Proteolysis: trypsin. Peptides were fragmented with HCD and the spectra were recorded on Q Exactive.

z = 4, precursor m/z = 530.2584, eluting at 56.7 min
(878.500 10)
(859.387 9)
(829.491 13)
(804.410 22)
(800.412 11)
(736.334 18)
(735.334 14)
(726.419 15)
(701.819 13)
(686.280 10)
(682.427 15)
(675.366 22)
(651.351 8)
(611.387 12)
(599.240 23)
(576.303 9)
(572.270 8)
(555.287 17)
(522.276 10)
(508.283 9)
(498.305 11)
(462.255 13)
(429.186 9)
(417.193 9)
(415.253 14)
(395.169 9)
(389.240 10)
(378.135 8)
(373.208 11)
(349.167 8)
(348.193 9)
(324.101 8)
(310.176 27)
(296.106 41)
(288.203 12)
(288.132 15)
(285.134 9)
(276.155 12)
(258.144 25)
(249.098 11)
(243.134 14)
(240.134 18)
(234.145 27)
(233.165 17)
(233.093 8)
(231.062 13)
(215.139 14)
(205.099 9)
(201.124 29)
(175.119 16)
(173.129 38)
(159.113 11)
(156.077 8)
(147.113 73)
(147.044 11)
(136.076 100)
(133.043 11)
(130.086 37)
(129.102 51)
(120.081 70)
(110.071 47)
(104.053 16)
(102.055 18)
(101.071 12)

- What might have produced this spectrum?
  YQHEQMNATHTQLFLEK
Posterior probability: 99%

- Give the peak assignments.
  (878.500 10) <y7>
(859.387 9) <unassigned>
(829.491 13) <unassigned>
(804.410 22) <unassigned>
(800.412 11) <unassigned>
(736.334 18) <unassigned>
(735.334 14) <unassigned>
(726.419 15) <unassigned>
(701.819 13) <unassigned>
(686.280 10) <unassigned>
(682.427 15) <unassigned>
(675.366 22) <unassigned>
(651.351 8) <y11²⁺>
(611.387 12) <unassigned>
(599.240 23) <unassigned>
(576.303 9) <unassigned>
(572.270 8) <unassigned>
(555.287 17) <unassigned>
(522.276 10) <unassigned>
(508.283 9) <y8²⁺>
(498.305 11) <unassigned>
(462.255 13) <unassigned>
(429.186 9) <b3>
(417.193 9) <unassigned>
(415.253 14) <unassigned>
(395.169 9) <int QHE>
(389.240 10) <y3>
(378.135 8) <unassigned>
(373.208 11) <unassigned>
(349.167 8) <unassigned>
(348.193 9) <unassigned>
(324.101 8) <unassigned>
(310.176 27) <unassigned>
(296.106 41) <unassigned>
(288.203 12) <unassigned>
(288.132 15) <unassigned>
(285.134 9) <unassigned>
(276.155 12) <y2>
(258.144 25) <y2-H2O>
(249.098 11) <unassigned>
(243.134 14) <unassigned>
(240.134 18) <unassigned>
(234.145 27) <unassigned>
(233.165 17) <unassigned>
(233.093 8) <unassigned>
(231.062 13) <unassigned>
(215.139 14) <unassigned>
(205.099 9) <unassigned>
(201.124 29) <unassigned>
(175.119 16) <unassigned>
(173.129 38) <unassigned>
(159.113 11) <unassigned>
(156.077 8) <unassigned>
(147.113 73) <y1>
(147.044 11) <unassigned>
(136.076 100) <immonium Y>
(133.043 11) <unassigned>
(130.086 37) <y1-NH3>
(129.102 51) <y1-H2O>
(120.081 70) <immonium F>
(110.071 47) <immonium H>
(104.053 16) <immonium M>
(102.055 18) <immonium E>
(101.071 12) <immonium Q>

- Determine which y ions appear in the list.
  y1, y2, y3, y7, y8 and y11.

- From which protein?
  Thyroid receptor-interacting protein 11 (TRIP11, Q15643, Homo sapiens), residues 945 to 961.